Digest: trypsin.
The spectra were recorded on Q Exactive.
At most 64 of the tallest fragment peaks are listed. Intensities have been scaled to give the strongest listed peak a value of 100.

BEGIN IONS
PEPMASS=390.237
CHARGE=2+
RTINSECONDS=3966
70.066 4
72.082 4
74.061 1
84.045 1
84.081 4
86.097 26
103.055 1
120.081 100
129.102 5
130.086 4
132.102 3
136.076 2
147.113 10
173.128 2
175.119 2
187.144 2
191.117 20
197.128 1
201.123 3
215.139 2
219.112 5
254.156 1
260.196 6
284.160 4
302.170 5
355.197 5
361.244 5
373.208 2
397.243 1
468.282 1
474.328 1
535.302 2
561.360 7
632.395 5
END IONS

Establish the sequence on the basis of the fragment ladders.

The precursor has m/z 390.237 and charge 2+, which gives a neutral mass of 778.459 Da.

Take water plus a proton (19.018) as the start and read the y series from the C-terminus:
y1 147.113: +128.095 = K
y2 260.196: +113.083 = L/I
y3 361.244: +101.048 = T
y4 474.328: +113.084 = L/I
y5 561.360: +87.032 = S
y6 632.395: +71.035 = A
The last y ion falls 147.07 short of MH+, which corresponds to F

Spectrum assigned to FASLTIK (calc. 778.459 Da). The steps do not tell L from I, so the letters chosen there are not shown by the ladders.

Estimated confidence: 99%
Labelled peaks: 147.113 is y1 | 260.196 is y2 | 361.244 is y3 | 474.328 is y4 | 561.360 is y5 | 632.395 is y6 | 219.112 is b2 | 129.102 is y1-H2O | 130.086 is y1-NH3 | 191.117 is a2 | 173.128 is internal SL-CO | 187.144 is internal LT-CO | 197.128 is internal LT-H2O | 201.123 is internal SL | 215.139 is internal LT | 284.160 is internal SLT-H2O | 302.170 is internal SLT | 373.208 is internal ASLT | 74.061 is immonium T | 84.081 is immonium K-NH3 | 86.097 is immonium L/I | 120.081 is immonium F